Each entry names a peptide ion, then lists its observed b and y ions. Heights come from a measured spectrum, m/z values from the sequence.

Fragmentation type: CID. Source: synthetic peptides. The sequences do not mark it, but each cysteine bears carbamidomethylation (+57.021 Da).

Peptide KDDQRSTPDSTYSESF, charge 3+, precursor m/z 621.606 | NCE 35
mz 253.118 intens 70 = y2
mz 416.201 intens 10 = b7^2
mz 469.193 intens 10 = y4
mz 522.241 intens 20 = b9^2
mz 565.757 intens 10 = b10^2
mz 697.813 intens 80 = b12^2
mz 741.329 intens 100 = b13^2
mz 805.850 intens 579 = b14^2
mz 831.396 intens 10 = b7
mz 849.366 intens 999 = b15^2

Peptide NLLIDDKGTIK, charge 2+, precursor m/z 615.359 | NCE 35
mz 228.134 intens 340 = b2
mz 260.197 intens 250 = y2
mz 341.218 intens 431 = b3
mz 388.711 intens 45 = y7^2
mz 435.240 intens 45 = b8^2
mz 445.253 intens 91 = y8^2
mz 485.764 intens 159 = b9^2
mz 501.795 intens 931 = y9^2
mz 542.306 intens 45 = b10^2
mz 546.361 intens 45 = y5
mz 558.337 intens 908 = y10^2
mz 569.329 intens 114 = b5
mz 776.415 intens 114 = y7
mz 869.473 intens 91 = b8
mz 889.499 intens 795 = y8
mz 970.520 intens 726 = b9
mz 1002.583 intens 999 = y9
mz 1083.604 intens 68 = b10

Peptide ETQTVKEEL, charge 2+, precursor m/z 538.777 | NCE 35
mz 231.098 intens 30 = b2
mz 261.145 intens 30 = y2
mz 359.156 intens 40 = b3
mz 390.187 intens 30 = y3
mz 408.709 intens 10 = b7^2
mz 423.732 intens 280 = y7^2
mz 460.204 intens 30 = b4
mz 473.230 intens 170 = b8^2
mz 474.256 intens 70 = y8^2
mz 518.282 intens 999 = y4
mz 559.272 intens 60 = b5
mz 617.350 intens 150 = y5
mz 718.398 intens 190 = y6
mz 816.410 intens 40 = b7
mz 846.457 intens 70 = y7
mz 945.452 intens 120 = b8

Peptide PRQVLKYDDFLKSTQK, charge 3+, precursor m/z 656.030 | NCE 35
mz 241.148 intens 20 = b4^2
mz 254.161 intens 30 = b2
mz 275.171 intens 20 = y2
mz 352.719 intens 10 = y6^2
mz 361.737 intens 30 = b6^2
mz 376.219 intens 30 = y3
mz 382.220 intens 20 = b3
mz 426.253 intens 70 = y7^2
mz 443.269 intens 160 = b7^2
mz 463.251 intens 170 = y4
mz 481.288 intens 80 = b4
mz 483.766 intens 150 = y8^2
mz 500.782 intens 240 = b8^2
mz 541.280 intens 80 = y9^2
mz 558.296 intens 559 = b9^2
mz 591.346 intens 240 = y5
mz 594.372 intens 320 = b5
mz 622.812 intens 230 = y10^2
mz 631.830 intens 170 = b10^2
mz 686.859 intens 60 = y11^2
mz 688.372 intens 230 = b11^2
mz 704.430 intens 180 = y6
mz 722.467 intens 290 = b6
mz 743.401 intens 40 = y12^2
mz 752.420 intens 240 = b12^2
mz 795.936 intens 60 = b13^2
mz 846.459 intens 999 = b14^2
mz 851.499 intens 210 = y7
mz 856.965 intens 40 = y14^2
mz 885.531 intens 80 = b7
mz 910.489 intens 519 = b15^2
mz 935.015 intens 20 = y15^2
mz 966.525 intens 120 = y8
mz 1000.557 intens 120 = b8
mz 1081.552 intens 100 = y9
mz 1115.584 intens 60 = b9
mz 1244.616 intens 60 = y10
mz 1262.653 intens 10 = b10
mz 1375.737 intens 20 = b11

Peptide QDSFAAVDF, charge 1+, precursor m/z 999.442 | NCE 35
mz 380.182 intens 10 = y3
mz 451.219 intens 30 = y4
mz 478.193 intens 40 = b4
mz 522.256 intens 71 = y5
mz 549.230 intens 121 = b5
mz 620.267 intens 303 = b6
mz 669.324 intens 81 = y6
mz 719.336 intens 999 = b7
mz 756.356 intens 101 = y7
mz 834.363 intens 888 = b8

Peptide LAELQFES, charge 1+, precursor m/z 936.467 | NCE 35
mz 314.171 intens 40 = b3
mz 382.161 intens 20 = y3
mz 427.255 intens 50 = b4
mz 510.219 intens 90 = y4
mz 555.314 intens 230 = b5
mz 623.304 intens 60 = y5
mz 702.382 intens 500 = b6
mz 752.346 intens 60 = y6
mz 823.383 intens 20 = y7
mz 831.425 intens 999 = b7

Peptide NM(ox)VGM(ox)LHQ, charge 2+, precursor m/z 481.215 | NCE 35
mz 147.076 intens 10 = y1
mz 262.086 intens 709 = b2
mz 284.135 intens 70 = y2
mz 350.676 intens 20 = y6^2
mz 361.154 intens 310 = b3
mz 397.219 intens 90 = y3
mz 408.181 intens 80 = b7^2
mz 418.175 intens 40 = b4
mz 424.194 intens 200 = y7^2
mz 544.255 intens 60 = y4
mz 565.211 intens 40 = b5
mz 601.276 intens 839 = y5
mz 678.295 intens 30 = b6
mz 700.345 intens 999 = y6
mz 815.354 intens 80 = b7

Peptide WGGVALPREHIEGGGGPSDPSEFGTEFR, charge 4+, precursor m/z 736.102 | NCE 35
mz 322.187 intens 60 = y2
mz 378.687 intens 20 = y6^2
mz 400.198 intens 20 = b4
mz 451.230 intens 30 = y3
mz 535.251 intens 330 = y9^2
mz 552.278 intens 70 = y4
mz 584.319 intens 40 = b6
mz 586.629 intens 20 = b18^3
mz 592.765 intens 30 = y10^2
mz 609.299 intens 300 = y5
mz 624.971 intens 260 = b19^3
mz 657.322 intens 130 = b20^3
mz 659.298 intens 10 = y19^3
mz 673.354 intens 20 = b12^2
mz 681.372 intens 30 = b7
mz 684.807 intens 10 = y12^2
mz 686.333 intens 90 = b21^3
mz 701.865 intens 10 = b13^2
mz 702.312 intens 10 = y20^3
mz 713.318 intens 10 = y13^2
mz 756.367 intens 240 = y6
mz 778.370 intens 240 = b23^3
mz 786.696 intens 20 = y22^3
mz 787.397 intens 40 = b16^2
mz 797.377 intens 110 = b24^3
mz 798.850 intens 20 = y16^2
mz 831.059 intens 50 = b25^3
mz 835.924 intens 10 = b17^2
mz 863.371 intens 10 = y17^2
mz 874.074 intens 100 = b26^3
mz 879.440 intens 90 = b18^2
mz 885.410 intens 60 = y7
mz 923.096 intens 50 = b27^3
mz 936.953 intens 999 = b19^2
mz 972.442 intens 30 = y8
mz 985.479 intens 10 = b20^2
mz 1028.995 intens 60 = b21^2
mz 1069.495 intens 40 = y9
mz 1093.517 intens 190 = b22^2

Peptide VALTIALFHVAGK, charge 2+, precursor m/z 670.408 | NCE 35
mz 204.134 intens 20 = y2
mz 275.171 intens 70 = y3
mz 284.197 intens 150 = b3
mz 329.687 intens 80 = y6^2
mz 374.240 intens 170 = y4
mz 385.245 intens 120 = b4
mz 386.229 intens 20 = y7^2
mz 421.748 intens 20 = y8^2
mz 478.290 intens 60 = y9^2
mz 498.329 intens 90 = b5
mz 511.299 intens 330 = y5
mz 528.814 intens 220 = y10^2
mz 533.326 intens 20 = b10^2
mz 568.845 intens 50 = b11^2
mz 569.366 intens 120 = b6
mz 585.356 intens 490 = y11^2
mz 597.356 intens 30 = b12^2
mz 620.874 intens 130 = y12^2
mz 658.367 intens 589 = y6
mz 682.450 intens 10 = b7
mz 771.451 intens 460 = y7
mz 829.518 intens 70 = b8
mz 842.488 intens 999 = y8
mz 955.572 intens 420 = y9
mz 966.577 intens 180 = b9
mz 1056.620 intens 500 = y10
mz 1065.646 intens 180 = b10
mz 1136.683 intens 180 = b11
mz 1169.704 intens 50 = y11
mz 1193.704 intens 40 = b12

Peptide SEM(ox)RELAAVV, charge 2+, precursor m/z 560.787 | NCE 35
mz 217.155 intens 40 = y2
mz 417.195 intens 10 = b7^2
mz 452.713 intens 280 = b8^2
mz 502.247 intens 999 = b9^2
mz 762.345 intens 30 = b6
mz 833.382 intens 40 = b7
mz 904.492 intens 210 = y8
mz 1003.488 intens 20 = b9

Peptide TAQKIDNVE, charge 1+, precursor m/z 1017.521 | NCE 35
mz 429.246 intens 60 = b4
mz 542.330 intens 200 = b5
mz 657.357 intens 200 = b6
mz 717.378 intens 130 = y6
mz 771.400 intens 150 = b7
mz 845.436 intens 80 = y7
mz 870.468 intens 999 = b8

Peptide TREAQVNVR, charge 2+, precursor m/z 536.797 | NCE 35
mz 175.119 intens 354 = y1
mz 258.156 intens 166 = b2
mz 274.187 intens 291 = y2
mz 293.651 intens 42 = b5^2
mz 343.185 intens 42 = b6^2
mz 343.701 intens 42 = y6^2
mz 387.199 intens 146 = b3
mz 388.230 intens 437 = y3
mz 400.206 intens 83 = b7^2
mz 408.222 intens 146 = y7^2
mz 449.741 intens 62 = b8^2
mz 458.236 intens 166 = b4
mz 486.273 intens 187 = y8^2
mz 487.299 intens 458 = y4
mz 586.294 intens 270 = b5
mz 615.357 intens 312 = y5
mz 685.363 intens 291 = b6
mz 686.394 intens 728 = y6
mz 799.406 intens 437 = b7
mz 815.437 intens 999 = y7
mz 898.474 intens 333 = b8